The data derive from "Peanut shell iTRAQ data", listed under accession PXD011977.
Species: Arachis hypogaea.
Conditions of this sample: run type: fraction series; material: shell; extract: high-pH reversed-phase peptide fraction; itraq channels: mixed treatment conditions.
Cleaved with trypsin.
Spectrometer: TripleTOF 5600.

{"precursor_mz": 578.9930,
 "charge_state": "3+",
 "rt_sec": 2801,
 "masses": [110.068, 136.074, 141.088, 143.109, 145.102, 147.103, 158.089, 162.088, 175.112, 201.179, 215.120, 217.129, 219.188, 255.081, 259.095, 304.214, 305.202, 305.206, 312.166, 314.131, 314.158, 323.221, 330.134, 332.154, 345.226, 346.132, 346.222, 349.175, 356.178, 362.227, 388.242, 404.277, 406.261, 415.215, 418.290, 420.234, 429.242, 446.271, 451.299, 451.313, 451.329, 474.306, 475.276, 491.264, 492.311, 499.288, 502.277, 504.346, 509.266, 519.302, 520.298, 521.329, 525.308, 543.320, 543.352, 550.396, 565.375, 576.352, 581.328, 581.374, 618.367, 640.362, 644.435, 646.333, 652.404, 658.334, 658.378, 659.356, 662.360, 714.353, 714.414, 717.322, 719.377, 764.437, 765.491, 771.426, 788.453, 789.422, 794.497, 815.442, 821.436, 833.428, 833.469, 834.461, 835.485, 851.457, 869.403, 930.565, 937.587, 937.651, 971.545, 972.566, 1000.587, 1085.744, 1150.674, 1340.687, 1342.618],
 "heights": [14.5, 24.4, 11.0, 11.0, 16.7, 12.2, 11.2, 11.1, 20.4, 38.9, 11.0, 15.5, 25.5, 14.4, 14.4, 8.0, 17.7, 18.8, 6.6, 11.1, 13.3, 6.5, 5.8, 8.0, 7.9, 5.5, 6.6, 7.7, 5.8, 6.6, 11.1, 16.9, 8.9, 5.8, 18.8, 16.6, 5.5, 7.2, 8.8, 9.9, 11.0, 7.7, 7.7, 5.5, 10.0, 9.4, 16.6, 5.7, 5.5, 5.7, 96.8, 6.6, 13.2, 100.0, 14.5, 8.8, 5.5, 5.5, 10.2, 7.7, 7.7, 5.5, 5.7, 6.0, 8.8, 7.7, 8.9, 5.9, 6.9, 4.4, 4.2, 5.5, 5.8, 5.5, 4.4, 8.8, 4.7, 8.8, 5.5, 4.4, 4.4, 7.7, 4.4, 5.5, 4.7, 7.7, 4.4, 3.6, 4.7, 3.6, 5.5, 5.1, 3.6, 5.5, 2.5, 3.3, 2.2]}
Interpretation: (itraq8)-TNPFSLLDPTIGR
Conf.: near certain
Mods: an iTRAQ 8-plex tag on the N-terminus
Formula: C71[13C]7H127N20[15N]O23
Monoisotopic mass: 1733.9619 Da
Precursor mass error: -2.7 ppm
Explained intensity: 28%
Bonds covered: 8 of 12
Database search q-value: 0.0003
Precursor neutral mass: 1733.957 Da
Order not shown by the fragments: P3-F4, L7-D8, I11-R13
Fragment annotation:
y3 345.226
y4 446.271
y5 543.320
y7 771.426
y9 971.545
b1 406.261
b2 520.298
b4 764.437
b5 851.457
y1-NH3 158.089
y4-NH3 429.242
y5-H2O 525.308
a2 492.311
int(DPT) 314.131